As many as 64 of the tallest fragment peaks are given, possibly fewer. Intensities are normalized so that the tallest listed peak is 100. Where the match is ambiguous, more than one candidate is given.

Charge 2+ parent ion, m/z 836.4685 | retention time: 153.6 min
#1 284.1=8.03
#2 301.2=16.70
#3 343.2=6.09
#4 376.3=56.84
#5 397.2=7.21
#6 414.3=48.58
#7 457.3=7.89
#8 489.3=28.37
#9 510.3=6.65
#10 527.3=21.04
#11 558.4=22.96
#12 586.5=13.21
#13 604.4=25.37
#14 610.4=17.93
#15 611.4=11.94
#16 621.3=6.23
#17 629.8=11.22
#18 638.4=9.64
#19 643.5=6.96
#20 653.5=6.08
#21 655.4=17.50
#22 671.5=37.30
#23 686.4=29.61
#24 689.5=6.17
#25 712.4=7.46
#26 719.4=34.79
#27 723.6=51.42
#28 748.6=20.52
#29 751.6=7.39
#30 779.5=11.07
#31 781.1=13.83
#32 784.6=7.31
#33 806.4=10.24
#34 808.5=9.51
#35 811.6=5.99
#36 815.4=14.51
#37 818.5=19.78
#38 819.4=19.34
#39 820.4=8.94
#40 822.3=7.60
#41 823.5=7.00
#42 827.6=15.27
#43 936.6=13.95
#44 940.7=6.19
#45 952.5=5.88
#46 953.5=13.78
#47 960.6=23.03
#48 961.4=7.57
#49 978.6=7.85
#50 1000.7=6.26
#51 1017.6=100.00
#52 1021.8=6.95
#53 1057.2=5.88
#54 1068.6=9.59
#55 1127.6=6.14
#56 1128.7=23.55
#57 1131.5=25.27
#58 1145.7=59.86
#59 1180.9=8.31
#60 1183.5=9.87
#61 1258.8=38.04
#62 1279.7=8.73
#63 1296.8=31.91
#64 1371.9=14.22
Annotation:
b2-NH3: 284.1
b2: 301.2
y1: 376.3
b3-NH3: 397.2
b3: 414.3
y2: 489.3
b4-NH3: 510.3
b4: 527.3
y3-H2O: 586.5
y3: 604.4
y9²⁺: 629.8
b5-NH3: 638.4
b5: 655.4
y10²⁺: 686.4
b6: 712.4
y4: 719.4
y11²⁺: 779.5
prec-H2O²⁺: 827.6
b8-NH3: 936.6
b8: 953.5
y6: 960.6
y6 isotope: 961.4
y7-NH3: 1000.7
y7: 1017.6
b9: 1068.6
y8-H2O: 1127.6
y8-NH3: 1128.7
y8: 1145.7
b10: 1183.5
y9: 1258.8
b11-NH3: 1279.7
b11: 1296.8
y10: 1371.9
Top hit: NWLLQGQLDDIK[TMT6plex] [0.99]
Mods: a TMT 6/10/11-plex tag on K12 | Calculated mass: 1670.9195 Da | Precursor error: +1.8 ppm | Share of listed intensity explained: 65% | Bond coverage: 10 of 11 | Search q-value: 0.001 | Protein match: Kinesin-like protein KIF15 (KIF15, Q9NS87) | Protein's organism: Homo sapiens | Observed mass: 1670.922 Da

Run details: organism=Homo sapiens. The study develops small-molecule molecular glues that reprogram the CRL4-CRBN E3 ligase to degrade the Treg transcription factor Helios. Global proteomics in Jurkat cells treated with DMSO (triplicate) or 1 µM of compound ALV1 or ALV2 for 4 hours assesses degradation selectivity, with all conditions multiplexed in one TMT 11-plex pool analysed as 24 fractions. Sample details: run type: fraction series; strain: Jurkat; material: cells; health: T-cell acute lymphoblastic leukemia cell line; time: 4 hours; tmt channels: vehicle (DMSO) x3, ALV1 1 µM, ALV2 1 µM; fraction: 8. Proteins were subjected to digestion with trypsin. Spectra from Orbitrap Fusion Lumos, fragmentation method CID. Low-resolution MS/MS; allow 0.5 m/z on fragment masses.